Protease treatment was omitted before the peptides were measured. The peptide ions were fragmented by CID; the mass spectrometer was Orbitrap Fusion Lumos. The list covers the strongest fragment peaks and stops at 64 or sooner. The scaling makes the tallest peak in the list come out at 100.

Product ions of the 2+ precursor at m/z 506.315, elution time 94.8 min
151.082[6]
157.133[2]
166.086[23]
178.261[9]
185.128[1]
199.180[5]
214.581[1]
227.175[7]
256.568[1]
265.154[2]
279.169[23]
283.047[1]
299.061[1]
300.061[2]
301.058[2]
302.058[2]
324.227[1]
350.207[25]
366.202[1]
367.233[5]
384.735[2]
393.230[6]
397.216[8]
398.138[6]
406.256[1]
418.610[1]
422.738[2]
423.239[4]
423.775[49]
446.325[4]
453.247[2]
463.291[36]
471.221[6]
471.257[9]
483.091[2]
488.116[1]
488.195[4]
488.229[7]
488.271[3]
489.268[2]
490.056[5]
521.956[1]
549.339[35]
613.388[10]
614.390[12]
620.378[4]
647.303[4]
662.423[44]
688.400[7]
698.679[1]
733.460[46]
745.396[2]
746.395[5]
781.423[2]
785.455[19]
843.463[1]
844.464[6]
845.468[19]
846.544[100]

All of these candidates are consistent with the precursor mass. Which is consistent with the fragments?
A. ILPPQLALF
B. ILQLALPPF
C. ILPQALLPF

A, namely ILPPQLALF.

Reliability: 0.99
Fragment annotation: b8 at 846.544, b7 at 733.460, b6 at 662.423, y4 at 463.291, b5 at 549.339, y3 at 350.207, y2 at 279.169, y1 at 166.086, y7 at 785.455, b2 at 227.175, y6 at 688.400, a2 at 199.180, int. PPQLAL at 620.378, int. LA-28 at 157.133, b3 at 324.227, int. LA at 185.128